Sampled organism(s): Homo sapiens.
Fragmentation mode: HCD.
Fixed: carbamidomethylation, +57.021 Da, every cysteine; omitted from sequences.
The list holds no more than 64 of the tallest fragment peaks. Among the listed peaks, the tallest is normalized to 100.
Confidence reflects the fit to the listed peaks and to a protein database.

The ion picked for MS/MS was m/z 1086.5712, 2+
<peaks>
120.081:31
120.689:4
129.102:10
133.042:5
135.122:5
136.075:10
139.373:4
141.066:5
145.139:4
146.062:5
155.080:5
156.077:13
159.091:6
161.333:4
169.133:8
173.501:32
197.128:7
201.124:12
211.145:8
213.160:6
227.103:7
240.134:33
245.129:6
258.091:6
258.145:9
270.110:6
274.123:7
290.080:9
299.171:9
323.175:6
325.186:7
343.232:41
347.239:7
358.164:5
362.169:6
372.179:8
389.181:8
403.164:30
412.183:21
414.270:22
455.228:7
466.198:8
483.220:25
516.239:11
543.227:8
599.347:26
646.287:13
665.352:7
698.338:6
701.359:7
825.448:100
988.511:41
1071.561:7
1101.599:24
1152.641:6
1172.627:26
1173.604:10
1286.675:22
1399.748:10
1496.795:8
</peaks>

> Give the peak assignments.
343.232 = y3 +PVK | 414.270 = y4 +A | 599.347 = y6 +GQ | 825.448 = y8 +PE | 988.511 = y9 +Y | 1101.599 = y10 +L | 1172.627 = y11 +A | 1286.675 = y12 +N | 1399.748 = y13 +I | 258.145 = b3 +GTV | 1071.561 = b10 | 129.102 = y1-H2O | 141.066 = b2-H2O | 240.134 = b3-H2O | 169.133 = int. PV-CO | 197.128 = int. PV | 201.124 = int. TV | 213.160 = int. VL | 227.103 = int. PE | 274.123 = int. LC | 290.080 = int. CE | 299.171 = int. INA | 403.164 = int. LCE | 412.183 = int. PEGQ | 483.220 = int. PEGQA | 133.042 = imm C(cam) | 136.075 = imm Y

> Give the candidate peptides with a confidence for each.
GTVLCELINALYPEGQAPVK (confidence 0.99)

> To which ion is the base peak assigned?
mz=825.448; ion=y8; description=the last 8 residues (PEGQAPVK), charge 1+

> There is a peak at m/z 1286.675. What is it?
m/z: 1286.675 | Ion: y12 | Description: the last 12 residues (NALYPEGQAPVK), charge 1+

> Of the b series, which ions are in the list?
b3 and b10.

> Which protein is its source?
Transgelin-2 (TAGLN2, P37802), residues 59 to 78.